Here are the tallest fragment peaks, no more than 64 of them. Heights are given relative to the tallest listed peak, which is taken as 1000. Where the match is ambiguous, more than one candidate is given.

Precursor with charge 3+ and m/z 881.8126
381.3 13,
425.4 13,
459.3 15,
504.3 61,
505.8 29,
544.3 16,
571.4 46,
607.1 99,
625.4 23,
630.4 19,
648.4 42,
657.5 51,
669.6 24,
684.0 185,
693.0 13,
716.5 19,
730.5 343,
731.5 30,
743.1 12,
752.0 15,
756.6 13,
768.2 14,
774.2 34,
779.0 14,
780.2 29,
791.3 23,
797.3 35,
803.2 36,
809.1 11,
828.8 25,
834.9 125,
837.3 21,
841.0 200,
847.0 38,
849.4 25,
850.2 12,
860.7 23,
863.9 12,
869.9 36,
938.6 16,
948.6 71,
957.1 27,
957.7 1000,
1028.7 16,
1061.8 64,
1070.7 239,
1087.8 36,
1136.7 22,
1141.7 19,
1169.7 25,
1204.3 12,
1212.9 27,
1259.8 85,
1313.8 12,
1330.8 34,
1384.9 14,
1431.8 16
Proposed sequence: [TMT6plex]-ASAPLSQSGLATAN[Deamidated]GK[TMT6plex]PEPTSIS
Posterior probability: 95%
Modifications: a TMT 6/10/11-plex tag on the N-terminus, deamidation on N14 and a TMT 6/10/11-plex tag on K16
Mass error: -0.3 ppm
Explained intensity: 70%
Cleavages seen: 11 of 22
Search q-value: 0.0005
What each peak is: 504.3 = y5 | 730.5 = y7 | 1087.8 = y8 | 1259.8 = y10 | 1330.8 = y11 | 1431.8 = y12 | 837.3 = y15²⁺ | 459.3 = b3 | 669.6 = b5 | 1028.7 = b9 | 1212.9 = b11 | 607.1 = b11²⁺ | 1313.8 = b12 | 1384.9 = b13 | 957.7 = b16²⁺ | 1070.7 = b18²⁺ | 1169.7 = b20²⁺ | 648.4 = b12-H2O²⁺ | 684.0 = b13-H2O²⁺ | 948.6 = b16-H2O²⁺ | 1061.8 = b18-H2O²⁺ | 731.5 = y7 iso1

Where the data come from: Sampled organism(s): Homo sapiens. Experimental condition: run type: fraction series; strain: Jurkat; material: cells; health: T-cell acute lymphoblastic leukemia cell line; time: 4 hours; tmt channels: vehicle (DMSO) x3, ALV1 1 µM, ALV2 1 µM; fraction: 18. Digestion enzyme: trypsin. Tandem mass spectra were obtained on Orbitrap Fusion Lumos by means of CID fragmentation. Fragment tolerance: 0.5 m/z.